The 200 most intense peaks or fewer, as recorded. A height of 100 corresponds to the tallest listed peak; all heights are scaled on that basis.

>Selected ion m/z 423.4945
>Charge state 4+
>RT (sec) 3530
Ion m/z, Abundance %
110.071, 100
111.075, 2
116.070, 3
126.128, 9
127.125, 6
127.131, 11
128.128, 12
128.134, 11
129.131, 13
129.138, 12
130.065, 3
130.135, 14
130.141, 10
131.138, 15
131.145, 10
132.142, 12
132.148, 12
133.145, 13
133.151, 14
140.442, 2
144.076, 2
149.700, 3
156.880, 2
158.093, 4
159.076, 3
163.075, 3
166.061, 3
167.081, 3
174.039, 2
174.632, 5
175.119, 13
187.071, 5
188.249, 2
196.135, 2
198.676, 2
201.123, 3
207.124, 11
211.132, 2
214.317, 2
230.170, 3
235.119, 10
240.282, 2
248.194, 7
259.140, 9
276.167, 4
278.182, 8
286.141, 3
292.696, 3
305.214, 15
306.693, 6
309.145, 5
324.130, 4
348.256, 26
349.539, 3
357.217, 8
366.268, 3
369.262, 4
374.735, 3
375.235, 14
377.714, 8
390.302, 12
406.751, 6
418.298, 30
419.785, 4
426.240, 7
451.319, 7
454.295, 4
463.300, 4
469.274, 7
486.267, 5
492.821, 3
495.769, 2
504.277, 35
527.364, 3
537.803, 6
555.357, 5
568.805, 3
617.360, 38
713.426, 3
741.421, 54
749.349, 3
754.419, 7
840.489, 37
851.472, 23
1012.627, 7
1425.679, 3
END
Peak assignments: y1 at 175.119; y2 at 276.167; y3 at 375.235; y4 at 504.277; y5 at 617.360; y6 at 754.419; y6^2+ at 377.714; y7 at 851.472; y7^2+ at 426.240; y10^2+ at 568.805; b1 at 418.298; b2 at 555.357; b2^2+ at 278.182; b3^2+ at 306.693; b4 at 741.421; b5 at 840.489; b6^2+ at 469.274; b7^2+ at 537.803; y1-NH3 at 158.093; y2-NH3 at 259.140; y4-H2O at 486.267; a1 at 390.302; a2 at 527.364; a4 at 713.426; internal GE-CO at 159.076; internal GE at 187.071; internal VT at 201.123; internal PH-CO at 207.124; internal PH at 235.119; internal GEV at 286.141; internal HGE at 324.130; immonium H at 110.071; tag ion at 305.214; tag reporter at 126.128; tag reporter at 127.125; tag reporter at 127.131; tag reporter at 128.128; tag reporter at 128.134; tag reporter at 129.131; tag reporter at 129.138; tag reporter at 130.135; tag reporter at 130.141; tag reporter at 131.138; tag reporter at 131.145; tag reporter at 132.142; tag reporter at 132.148; tag reporter at 133.145; tag reporter at 133.151; immonium H M+1 at 111.075
Proposed peptides: {"(+304.21)-LHGEVPHIEVTR": "almost certain, 99%"}
Modified residues: a TMTpro tag on the N-terminus | Monoisotopic mass: 1689.9487 Da | Error: +0.1 ppm | Share of listed intensity explained: 81% | Backbone bonds with an ion: 11 of 11 | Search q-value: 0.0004 | Species: Rattus norvegicus | Neutral mass: 1689.949 Da | Stretches of unproven order: none

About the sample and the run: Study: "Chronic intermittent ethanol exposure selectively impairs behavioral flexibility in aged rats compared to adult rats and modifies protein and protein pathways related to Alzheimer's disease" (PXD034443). The sample was prepared from Rattus norvegicus. Sample conditions: material: hippocampus; time: aged (70 weeks old at start); extract: phosphopeptide enrichment; tmt mix: ethanol gavage and water gavage rats; fraction: 4. Digestion was done with trypsin. Instrument: Q Exactive HF.